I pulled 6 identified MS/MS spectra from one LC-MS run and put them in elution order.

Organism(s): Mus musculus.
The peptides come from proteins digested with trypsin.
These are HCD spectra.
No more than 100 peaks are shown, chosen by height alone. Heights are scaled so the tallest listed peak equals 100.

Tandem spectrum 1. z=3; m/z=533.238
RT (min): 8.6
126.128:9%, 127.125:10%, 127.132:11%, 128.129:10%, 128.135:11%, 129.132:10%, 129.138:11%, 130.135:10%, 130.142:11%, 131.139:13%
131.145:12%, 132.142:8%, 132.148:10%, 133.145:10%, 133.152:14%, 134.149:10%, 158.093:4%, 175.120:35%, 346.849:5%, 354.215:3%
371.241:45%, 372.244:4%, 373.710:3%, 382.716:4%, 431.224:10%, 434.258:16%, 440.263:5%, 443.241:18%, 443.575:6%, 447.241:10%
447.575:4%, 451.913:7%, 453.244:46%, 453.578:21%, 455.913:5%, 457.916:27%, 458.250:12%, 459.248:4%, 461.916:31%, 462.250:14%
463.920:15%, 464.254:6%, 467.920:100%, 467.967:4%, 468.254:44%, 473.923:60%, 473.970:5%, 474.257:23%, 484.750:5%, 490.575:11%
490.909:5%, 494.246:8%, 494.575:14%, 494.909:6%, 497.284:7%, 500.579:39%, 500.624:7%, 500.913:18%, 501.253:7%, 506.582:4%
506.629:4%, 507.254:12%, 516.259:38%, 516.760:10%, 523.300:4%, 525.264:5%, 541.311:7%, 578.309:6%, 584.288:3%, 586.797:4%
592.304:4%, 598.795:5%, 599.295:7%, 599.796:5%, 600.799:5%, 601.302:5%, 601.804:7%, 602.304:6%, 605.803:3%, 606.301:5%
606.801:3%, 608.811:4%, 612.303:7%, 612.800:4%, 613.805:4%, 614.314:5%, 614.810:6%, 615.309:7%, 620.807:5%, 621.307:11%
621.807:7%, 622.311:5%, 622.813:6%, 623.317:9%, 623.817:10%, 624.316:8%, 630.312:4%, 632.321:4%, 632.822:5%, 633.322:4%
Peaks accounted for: 175.120 y1+, 371.241 y3+, 434.258 b1+, 158.093 y1-NH3+, 354.215 y3-NH3+, 440.263 y4-H3PO4+, 541.311 y5-H3PO4+, 373.710 b4-H3PO4++, 431.224 b5-H3PO4++, 500.579 precursor-H3PO4+++, 126.128 tag reporter, 127.125 tag reporter, 127.132 tag reporter, 128.129 tag reporter, 128.135 tag reporter, 129.132 tag reporter, 129.138 tag reporter, 130.135 tag reporter, 130.142 tag reporter, 131.139 tag reporter, 131.145 tag reporter, 132.142 tag reporter, 132.148 tag reporter, 133.145 tag reporter, 133.152 tag reporter, 134.149 tag reporter, 372.244 y3+ 13C, 500.913 precursor-H3PO4+++ 13C
Suggested sequence: (tmtpro)-ES(ph)SRDTS(ph)PVR
Match confidence: 0.85
Lower-ranked matches: (tmtpro)-ESS(ph)RDTS(ph)PVR (prob. 0.15)
Elemental formula: C52[13C]7H103N17[15N]2O28P2
Order not shown by the fragments: S2-S7, P8-V9

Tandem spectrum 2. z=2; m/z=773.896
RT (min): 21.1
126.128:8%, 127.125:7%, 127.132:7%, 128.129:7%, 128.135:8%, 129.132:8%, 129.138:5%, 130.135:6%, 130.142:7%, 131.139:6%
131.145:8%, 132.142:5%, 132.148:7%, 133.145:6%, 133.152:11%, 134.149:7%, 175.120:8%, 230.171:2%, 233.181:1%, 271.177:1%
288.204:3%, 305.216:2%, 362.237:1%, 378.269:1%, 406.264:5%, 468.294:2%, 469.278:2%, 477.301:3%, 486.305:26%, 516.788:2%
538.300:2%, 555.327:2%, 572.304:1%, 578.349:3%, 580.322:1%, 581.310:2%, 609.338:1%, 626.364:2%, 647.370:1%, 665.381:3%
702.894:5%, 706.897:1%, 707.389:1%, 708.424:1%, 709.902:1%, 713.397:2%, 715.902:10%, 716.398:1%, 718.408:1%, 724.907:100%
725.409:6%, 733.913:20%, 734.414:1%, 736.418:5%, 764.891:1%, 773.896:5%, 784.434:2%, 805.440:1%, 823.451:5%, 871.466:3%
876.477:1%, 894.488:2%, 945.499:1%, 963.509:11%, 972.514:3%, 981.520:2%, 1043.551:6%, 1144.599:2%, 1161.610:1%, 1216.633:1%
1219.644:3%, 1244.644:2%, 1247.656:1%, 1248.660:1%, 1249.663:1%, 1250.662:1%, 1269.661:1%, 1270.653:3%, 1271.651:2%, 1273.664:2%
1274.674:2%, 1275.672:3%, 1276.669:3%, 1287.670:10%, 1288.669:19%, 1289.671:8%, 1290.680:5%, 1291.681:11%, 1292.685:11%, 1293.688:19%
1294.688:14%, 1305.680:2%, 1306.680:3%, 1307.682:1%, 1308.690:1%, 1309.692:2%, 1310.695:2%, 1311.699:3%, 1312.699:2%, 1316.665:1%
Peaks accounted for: 175.120 y1+, 288.204 y2+, 486.305 y4+, 406.264 b1+, 477.301 b2+, 578.349 b3+, 665.381 b4+, 736.418 b5+, 823.451 b6+, 894.488 b7+, 271.177 y2-NH3+, 468.294 y4-H2O+, 469.278 y4-NH3+, 555.327 y5-H3PO4+, 626.364 y6-H3PO4+, 713.397 y7-H3PO4+, 784.434 y8-H3PO4+, 871.466 y9-H3PO4+, 972.514 y10-H3PO4+, 1043.551 y11-H3PO4+, 647.370 b4-H2O+, 718.408 b5-H2O+, 805.440 b6-H2O+, 876.477 b7-H2O+, 963.509 b8-H3PO4+, 1161.610 b10-H3PO4+, 378.269 a1+, 708.424 a5+, 724.907 precursor-H3PO4++, 764.891 precursor-H2O++, 773.896 precursor++, 305.216 tag ion, 126.128 tag reporter, 127.125 tag reporter, 127.132 tag reporter, 128.129 tag reporter, 128.135 tag reporter, 129.132 tag reporter, 129.138 tag reporter, 130.135 tag reporter, 130.142 tag reporter, 131.139 tag reporter, 131.145 tag reporter, 132.142 tag reporter, 132.148 tag reporter, 133.145 tag reporter, 133.152 tag reporter, 134.149 tag reporter, 725.409 precursor-H3PO4++ 13C
Suggested sequence: (tmtpro)-TATSASAS(ph)PTLR
Match confidence: 0.99
Elemental formula: C55[13C]7H109N16[15N]2O25P
Order not shown by the fragments: P9-T10

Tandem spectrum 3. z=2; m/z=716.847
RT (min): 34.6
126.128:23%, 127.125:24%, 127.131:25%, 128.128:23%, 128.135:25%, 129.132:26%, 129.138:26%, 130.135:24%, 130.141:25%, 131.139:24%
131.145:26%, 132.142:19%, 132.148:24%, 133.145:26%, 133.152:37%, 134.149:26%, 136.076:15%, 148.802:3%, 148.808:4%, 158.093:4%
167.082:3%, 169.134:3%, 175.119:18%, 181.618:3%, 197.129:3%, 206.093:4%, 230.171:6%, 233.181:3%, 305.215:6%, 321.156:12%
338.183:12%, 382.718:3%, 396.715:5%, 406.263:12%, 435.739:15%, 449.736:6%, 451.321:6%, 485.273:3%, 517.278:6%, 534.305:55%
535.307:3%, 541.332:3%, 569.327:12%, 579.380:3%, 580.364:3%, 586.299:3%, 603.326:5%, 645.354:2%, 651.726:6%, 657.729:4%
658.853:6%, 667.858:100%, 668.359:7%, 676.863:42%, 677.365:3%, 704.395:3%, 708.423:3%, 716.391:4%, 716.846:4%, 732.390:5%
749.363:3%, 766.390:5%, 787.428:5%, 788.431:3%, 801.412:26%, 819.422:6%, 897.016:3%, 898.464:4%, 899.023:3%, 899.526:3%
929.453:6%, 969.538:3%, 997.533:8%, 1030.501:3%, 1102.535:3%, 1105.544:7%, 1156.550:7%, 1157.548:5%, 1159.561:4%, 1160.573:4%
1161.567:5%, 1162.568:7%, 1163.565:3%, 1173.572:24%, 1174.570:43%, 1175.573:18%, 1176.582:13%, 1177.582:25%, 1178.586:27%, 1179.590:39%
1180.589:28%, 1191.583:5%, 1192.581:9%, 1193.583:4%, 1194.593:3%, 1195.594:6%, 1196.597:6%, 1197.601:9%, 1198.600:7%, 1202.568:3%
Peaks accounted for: 175.119 y1+, 338.183 y2+, 534.305 y4+, 406.263 b1+, 569.327 b2+, 732.390 b3+, 158.093 y1-NH3+, 321.156 y2-NH3+, 517.278 y4-NH3+, 603.326 y5-H3PO4+, 766.390 y6-H3PO4+, 929.453 y7-H3PO4+, 801.412 b4-H3PO4+, 898.464 b5-H3PO4+, 997.533 b6-H3PO4+, 541.332 a2+, 704.395 a3+, 667.858 precursor-H3PO4++, 716.846 precursor++, 169.134 int(PV-CO), 197.129 int(PV), 136.076 Imm-Y, 305.215 tag ion, 126.128 tag reporter, 127.125 tag reporter, 127.131 tag reporter, 128.128 tag reporter, 128.135 tag reporter, 129.132 tag reporter, 129.138 tag reporter, 130.135 tag reporter, 130.141 tag reporter, 131.139 tag reporter, 131.145 tag reporter, 132.142 tag reporter, 132.148 tag reporter, 133.145 tag reporter, 133.152 tag reporter, 134.149 tag reporter, 535.307 y4+ 13C, 668.359 precursor-H3PO4++ 13C
Suggested sequence: (tmtpro)-TYYS(ph)PVYR
Match confidence: 0.99
Elemental formula: C58[13C]7H95N12[15N]2O20P
Order not shown by the fragments: P5-V6

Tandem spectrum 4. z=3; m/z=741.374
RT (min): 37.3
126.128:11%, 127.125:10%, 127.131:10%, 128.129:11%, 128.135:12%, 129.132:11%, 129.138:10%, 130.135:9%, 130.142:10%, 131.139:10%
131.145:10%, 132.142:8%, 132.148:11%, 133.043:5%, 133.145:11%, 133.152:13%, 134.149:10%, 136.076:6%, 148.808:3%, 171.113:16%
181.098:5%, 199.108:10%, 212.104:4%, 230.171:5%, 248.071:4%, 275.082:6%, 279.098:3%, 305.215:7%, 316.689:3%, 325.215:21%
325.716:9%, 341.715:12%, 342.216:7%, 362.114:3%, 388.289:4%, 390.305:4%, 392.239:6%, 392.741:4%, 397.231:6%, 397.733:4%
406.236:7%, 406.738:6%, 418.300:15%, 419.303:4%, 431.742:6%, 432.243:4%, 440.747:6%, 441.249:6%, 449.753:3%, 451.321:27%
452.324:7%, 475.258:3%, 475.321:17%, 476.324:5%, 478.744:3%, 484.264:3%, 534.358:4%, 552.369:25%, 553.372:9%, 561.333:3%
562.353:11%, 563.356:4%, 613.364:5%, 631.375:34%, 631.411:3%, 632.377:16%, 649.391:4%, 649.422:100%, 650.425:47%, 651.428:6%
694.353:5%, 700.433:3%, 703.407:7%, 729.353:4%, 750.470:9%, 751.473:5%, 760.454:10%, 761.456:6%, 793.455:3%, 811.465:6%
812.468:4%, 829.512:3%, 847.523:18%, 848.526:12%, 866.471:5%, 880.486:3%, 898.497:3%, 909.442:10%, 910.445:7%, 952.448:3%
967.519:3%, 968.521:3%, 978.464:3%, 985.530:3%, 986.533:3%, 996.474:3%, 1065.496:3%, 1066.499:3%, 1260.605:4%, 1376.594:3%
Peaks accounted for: 451.321 y1+, 552.369 y2+, 649.422 y3+, 325.215 y3++, 750.470 y4+, 847.523 y5+, 418.300 b1+, 475.321 b2+, 562.353 b3+, 729.353 b4+, 631.411 y3-H2O+, 829.512 y5-H2O+, 631.375 b4-H3PO4+, 909.442 b6-H2O+, 996.474 b7-H2O+, 390.305 a1+, 534.358 a3+, 171.113 int(PT-CO), 181.098 int(PT-H2O), 199.108 int(PT), 212.104 int(NP), 248.071 int(SC(cam)), 275.082 int(C(cam)N), 362.114 int(SC(cam)N), 133.043 Imm-C(cam), 305.215 tag ion, 126.128 tag reporter, 127.125 tag reporter, 127.131 tag reporter, 128.129 tag reporter, 128.135 tag reporter, 129.132 tag reporter, 129.138 tag reporter, 130.135 tag reporter, 130.142 tag reporter, 131.139 tag reporter, 131.145 tag reporter, 132.142 tag reporter, 132.148 tag reporter, 133.145 tag reporter, 133.152 tag reporter, 134.149 tag reporter, 325.716 y3++ 13C, 419.303 b1+ 13C, 452.324 y1+ 13C, 476.324 b2+ 13C, 553.372 y2+ 13C, 563.356 b3+ 13C, 632.377 b4-H3PO4+ 13C, 650.425 y3+ 13C, 651.428 y3+ 13C2, 751.473 y4+ 13C, 848.526 y5+ 13C, 910.445 b6-H2O+ 13C
Suggested sequence: (tmtpro)-LGSS(ph)PTSSC(cam)NPTPTK(tmtpro)
Match confidence: 0.98
Elemental formula: C78[13C]14H155N20[15N]4O34PS
Order not shown by the fragments: P5-N10

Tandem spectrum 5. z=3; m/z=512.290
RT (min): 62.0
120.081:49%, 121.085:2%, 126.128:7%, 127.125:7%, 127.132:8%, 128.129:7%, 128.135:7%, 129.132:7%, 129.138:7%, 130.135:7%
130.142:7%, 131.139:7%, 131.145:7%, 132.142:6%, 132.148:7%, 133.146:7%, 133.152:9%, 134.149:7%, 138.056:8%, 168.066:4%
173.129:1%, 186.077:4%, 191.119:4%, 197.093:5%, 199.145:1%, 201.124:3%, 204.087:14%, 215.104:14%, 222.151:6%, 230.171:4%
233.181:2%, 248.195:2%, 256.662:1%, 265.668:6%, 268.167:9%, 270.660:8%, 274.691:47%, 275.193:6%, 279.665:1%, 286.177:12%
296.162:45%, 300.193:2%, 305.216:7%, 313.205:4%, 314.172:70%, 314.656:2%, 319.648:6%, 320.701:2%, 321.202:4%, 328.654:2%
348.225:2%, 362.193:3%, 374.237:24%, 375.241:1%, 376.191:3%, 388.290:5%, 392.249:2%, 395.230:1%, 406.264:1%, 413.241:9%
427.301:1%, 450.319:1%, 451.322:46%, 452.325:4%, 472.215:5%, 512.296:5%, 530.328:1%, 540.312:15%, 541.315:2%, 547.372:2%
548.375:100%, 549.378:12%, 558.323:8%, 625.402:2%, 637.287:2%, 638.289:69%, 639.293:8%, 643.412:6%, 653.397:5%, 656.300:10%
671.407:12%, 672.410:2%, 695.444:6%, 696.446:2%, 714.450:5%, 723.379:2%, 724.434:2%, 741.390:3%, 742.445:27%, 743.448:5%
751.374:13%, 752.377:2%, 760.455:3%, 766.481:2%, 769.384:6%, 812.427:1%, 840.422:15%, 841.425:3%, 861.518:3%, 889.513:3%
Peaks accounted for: 451.322 y1+, 548.375 y2+, 274.691 y2++, 695.444 y3+, 348.225 y3++, 766.481 y4+, 472.215 b1+, 656.300 b3+, 769.384 b4+, 840.422 b5+, 558.323 b3-H3PO4+, 638.289 b3-H2O+, 671.407 b4-H3PO4+, 751.374 b4-H2O+, 742.445 b5-H3PO4+, 889.513 b6-H3PO4+, 741.390 a4+, 812.427 a5+, 173.129 int(SL-CO), 201.124 int(SL), 120.081 Imm-F, 305.216 tag ion, 126.128 tag reporter, 127.125 tag reporter, 127.132 tag reporter, 128.129 tag reporter, 128.135 tag reporter, 129.132 tag reporter, 129.138 tag reporter, 130.135 tag reporter, 130.142 tag reporter, 131.139 tag reporter, 131.145 tag reporter, 132.142 tag reporter, 132.148 tag reporter, 133.146 tag reporter, 133.152 tag reporter, 134.149 tag reporter, 121.085 Imm-F 13C, 275.193 y2++ 13C, 452.325 y1+ 13C, 549.378 y2+ 13C, 639.293 b3-H2O+ 13C, 672.410 b4-H3PO4+ 13C, 696.446 y3+ 13C, 743.448 b5-H3PO4+ 13C, 752.377 b4-H2O+ 13C, 841.425 b5+ 13C
Suggested sequence: (tmtpro)-S(ph)PSLAFPK(tmtpro)
Match confidence: 0.99
Elemental formula: C56[13C]14H114N11[15N]4O20P
Order not shown by the fragments: P2-S3

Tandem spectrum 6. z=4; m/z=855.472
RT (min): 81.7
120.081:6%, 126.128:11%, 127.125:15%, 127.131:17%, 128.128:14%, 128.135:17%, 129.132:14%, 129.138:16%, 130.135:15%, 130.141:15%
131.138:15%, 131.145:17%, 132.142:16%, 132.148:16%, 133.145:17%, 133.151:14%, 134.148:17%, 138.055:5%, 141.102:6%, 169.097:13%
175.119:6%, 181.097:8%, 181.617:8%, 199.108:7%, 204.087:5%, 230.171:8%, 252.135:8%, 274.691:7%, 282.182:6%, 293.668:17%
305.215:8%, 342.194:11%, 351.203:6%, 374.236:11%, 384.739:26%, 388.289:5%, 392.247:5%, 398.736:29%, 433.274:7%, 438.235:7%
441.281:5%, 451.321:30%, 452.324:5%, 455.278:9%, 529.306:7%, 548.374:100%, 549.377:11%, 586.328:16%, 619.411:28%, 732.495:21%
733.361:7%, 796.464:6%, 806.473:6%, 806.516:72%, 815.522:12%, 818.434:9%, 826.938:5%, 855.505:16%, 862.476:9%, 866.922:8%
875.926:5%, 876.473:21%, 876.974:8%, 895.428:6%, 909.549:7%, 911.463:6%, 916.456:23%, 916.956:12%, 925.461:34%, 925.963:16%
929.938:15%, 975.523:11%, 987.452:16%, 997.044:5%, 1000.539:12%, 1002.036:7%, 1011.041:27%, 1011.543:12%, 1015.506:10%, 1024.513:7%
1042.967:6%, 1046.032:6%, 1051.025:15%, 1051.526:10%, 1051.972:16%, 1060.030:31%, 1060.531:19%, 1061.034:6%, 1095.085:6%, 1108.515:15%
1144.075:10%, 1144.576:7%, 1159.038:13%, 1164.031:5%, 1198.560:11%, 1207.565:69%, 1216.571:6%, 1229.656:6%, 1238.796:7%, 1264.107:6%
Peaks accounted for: 451.321 y1+, 548.374 y2+, 274.691 y2++, 619.411 y3+, 732.495 y4+, 433.274 b1+, 818.434 b5+, 733.361 b10++, 875.926 b13++, 925.461 b14++, 1024.513 b16++, 1060.030 b17++, 1144.075 b19++, 1000.539 b7-H3PO4+, 826.938 b13-H3PO4++, 866.922 b13-H2O++, 876.473 b14-H3PO4++, 916.456 b14-H2O++, 975.523 b16-H3PO4++, 1015.506 b16-H2O++, 1011.041 b17-H3PO4++, 1051.025 b17-H2O++, 1095.085 b19-H3PO4++, 282.182 int(PAL), 438.235 int(PTAPA), 305.215 tag ion, 126.128 tag reporter, 127.125 tag reporter, 127.131 tag reporter, 128.128 tag reporter, 128.135 tag reporter, 129.132 tag reporter, 129.138 tag reporter, 130.135 tag reporter, 130.141 tag reporter, 131.138 tag reporter, 131.145 tag reporter, 132.142 tag reporter, 132.148 tag reporter, 133.145 tag reporter, 133.151 tag reporter, 134.148 tag reporter, 452.324 y1+ 13C, 549.377 y2+ 13C, 876.974 b14-H3PO4++ 13C, 916.956 b14-H2O++ 13C, 925.963 b14++ 13C, 1011.543 b17-H3PO4++ 13C, 1051.526 b17-H2O++ 13C, 1060.531 b17++ 13C, 1061.034 b17++ 13C2, 1144.576 b19++ 13C
Suggested sequence: (tmtpro)-QEAGQIS(ph)PNRPTSVPTAPALSSIIAPK(tmtpro)
Match confidence: 0.98
Elemental formula: C135[13C]14H251N36[15N]4O48P
Order not shown by the fragments: E2-Q5, I6-R10, P11-S13, P15-T16, P18-A19, L20-I23